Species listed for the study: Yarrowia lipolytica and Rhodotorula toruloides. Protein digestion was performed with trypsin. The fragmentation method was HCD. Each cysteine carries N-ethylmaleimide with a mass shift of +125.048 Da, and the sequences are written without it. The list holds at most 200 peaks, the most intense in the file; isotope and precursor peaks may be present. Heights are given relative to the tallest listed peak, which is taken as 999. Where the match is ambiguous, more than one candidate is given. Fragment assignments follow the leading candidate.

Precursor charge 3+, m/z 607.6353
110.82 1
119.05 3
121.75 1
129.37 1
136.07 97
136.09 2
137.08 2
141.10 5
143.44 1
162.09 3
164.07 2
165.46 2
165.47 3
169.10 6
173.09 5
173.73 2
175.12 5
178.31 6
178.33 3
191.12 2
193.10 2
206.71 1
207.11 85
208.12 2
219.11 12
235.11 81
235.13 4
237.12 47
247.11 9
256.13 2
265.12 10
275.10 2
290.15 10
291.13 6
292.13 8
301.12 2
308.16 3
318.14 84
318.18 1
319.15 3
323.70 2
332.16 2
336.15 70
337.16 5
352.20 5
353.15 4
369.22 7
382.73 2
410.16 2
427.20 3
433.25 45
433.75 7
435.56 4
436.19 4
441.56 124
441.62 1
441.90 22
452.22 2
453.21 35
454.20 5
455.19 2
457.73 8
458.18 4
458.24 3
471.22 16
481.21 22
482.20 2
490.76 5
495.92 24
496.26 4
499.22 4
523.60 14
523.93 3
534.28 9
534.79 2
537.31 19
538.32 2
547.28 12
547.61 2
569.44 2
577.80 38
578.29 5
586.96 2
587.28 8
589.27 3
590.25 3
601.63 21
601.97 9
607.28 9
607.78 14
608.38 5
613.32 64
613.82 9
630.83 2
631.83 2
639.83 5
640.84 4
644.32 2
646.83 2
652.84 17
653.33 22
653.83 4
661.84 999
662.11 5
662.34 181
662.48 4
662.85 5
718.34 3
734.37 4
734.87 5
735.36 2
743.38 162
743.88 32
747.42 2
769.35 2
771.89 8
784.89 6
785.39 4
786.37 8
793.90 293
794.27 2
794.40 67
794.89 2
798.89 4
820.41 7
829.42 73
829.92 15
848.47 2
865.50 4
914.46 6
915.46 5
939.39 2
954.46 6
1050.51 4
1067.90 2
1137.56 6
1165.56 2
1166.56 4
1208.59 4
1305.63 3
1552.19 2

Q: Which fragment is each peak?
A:
136.07: imm. Y
137.08: imm. Y iso1
141.10: internal-PA-CO
169.10: internal-PA
173.09: internal-AT
175.12: y1
207.11: a2
208.12: a2 iso1
235.11: b2
237.12: internal-TY-CO
247.11: internal-TY-H2O
256.13: internal-PAS
265.12: internal-TY
308.16: a3
318.14: b3-H2O
319.15: b3-H2O iso1
332.16: internal-YPA
336.15: b3
337.16: b3 iso1
352.20: y3-NH3
369.22: y3
382.73: y7^2+
433.25: y8^2+
433.75: y8^2+ iso1
471.22: a4
481.21: b4-H2O
490.76: y9^2+
495.92: y14^3+
496.26: y14^3+ iso1
499.22: b4
534.28: y10^2+
534.79: y10^2+ iso1
537.31: y5
538.32: y5 iso1
577.80: y11^2+
601.63: precursor-H2O^3+
601.97: precursor-H2O^3+ iso1
613.32: y12^2+
613.82: y12^2+ iso1
652.84: y13-H2O^2+
653.33: y13-NH3^2+
653.83: y13-NH3^2+ iso1
661.84: y13^2+
662.34: y13^2+ iso1
662.85: y13^2+ iso2
734.37: y14-H2O^2+
734.87: y14-NH3^2+
743.38: y14^2+
743.88: y14^2+ iso1
747.42: y7-NH3
784.89: y15-H2O^2+
785.39: y15-H2O^2+ iso1
793.90: y15^2+
794.40: y15^2+ iso1
820.41: y16-H2O^2+
829.42: y16^2+
829.92: y16^2+ iso1
848.47: y8-NH3
865.50: y8
1137.56: y11-NH3
1208.59: y12-NH3

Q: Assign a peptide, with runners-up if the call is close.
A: YATYPASSDTARPAPPR (confident, 99%)